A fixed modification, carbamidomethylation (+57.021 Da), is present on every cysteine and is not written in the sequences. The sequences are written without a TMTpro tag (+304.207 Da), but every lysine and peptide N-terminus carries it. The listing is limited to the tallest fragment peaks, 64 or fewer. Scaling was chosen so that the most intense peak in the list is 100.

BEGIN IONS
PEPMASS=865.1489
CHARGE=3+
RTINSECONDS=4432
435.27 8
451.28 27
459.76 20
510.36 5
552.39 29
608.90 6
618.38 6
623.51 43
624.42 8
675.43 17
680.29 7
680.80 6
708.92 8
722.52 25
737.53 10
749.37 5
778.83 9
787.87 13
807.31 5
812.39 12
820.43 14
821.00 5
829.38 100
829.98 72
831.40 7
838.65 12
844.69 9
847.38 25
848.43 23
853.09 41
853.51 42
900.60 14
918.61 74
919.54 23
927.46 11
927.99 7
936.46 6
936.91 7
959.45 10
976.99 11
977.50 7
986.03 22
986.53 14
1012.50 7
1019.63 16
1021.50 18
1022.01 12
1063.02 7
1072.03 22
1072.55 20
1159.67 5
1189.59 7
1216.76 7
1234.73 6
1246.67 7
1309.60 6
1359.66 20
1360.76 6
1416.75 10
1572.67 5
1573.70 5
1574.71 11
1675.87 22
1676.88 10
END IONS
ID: GDVVGQVDDGLGGTTPVVATK
Assignment confidence: very strong, 99%
Other candidates: nothing close
PTMs: only the fixed ones | Chemical formula: C100[13C]14H191N25[15N]4O38 | Calculated mass: 2592.4256 Da | Error: -0.3 ppm | From protein: serine-type D-Ala-D-Ala carboxypeptidase (KY5_3489c, A0A291QAI1) | Taxon: Streptomyces formicae | Precursor neutral mass: 2592.425 Da
What each peak is: 451.28 y1 | 552.39 y2 | 623.51 y3 | 722.52 y4 | 918.61 y6 | 459.76 y6²⁺ | 1019.63 y7 | 510.36 y7²⁺ | 1234.73 y10 | 675.43 b4 | 959.45 b7 | 1189.59 b9 | 1246.67 b10 | 1359.66 b11 | 680.29 b11²⁺ | 1416.75 b12 | 708.92 b12²⁺ | 737.53 b13²⁺ | 1574.71 b14 | 787.87 b14²⁺ | 1675.87 b15 | 838.65 b15²⁺ | 936.46 b17²⁺ | 986.03 b18²⁺ | 1021.50 b19²⁺ | 1072.03 b20²⁺ | 900.60 y6-H2O | 1159.67 y9-H2O | 1216.76 y10-H2O | 608.90 y10-H2O²⁺ | 778.83 b14-H2O²⁺ | 829.38 b15-H2O²⁺ | 927.46 b17-H2O²⁺ | 976.99 b18-H2O²⁺ | 1012.50 b19-H2O²⁺ | 1063.02 b20-H2O²⁺ | 624.42 y3 13C | 919.54 y6 13C | 1360.76 b11 13C | 1676.88 b15 13C

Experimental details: The sample was taken from Streptomyces formicae. Recorded for this sample: material: whole-cell biomass; medium: SFM agar; time: 5 days growth. Cleaved with trypsin. Peptides were fragmented with CID and the spectra were recorded on Orbitrap Eclipse. Fragment tolerance: 0.5 m/z.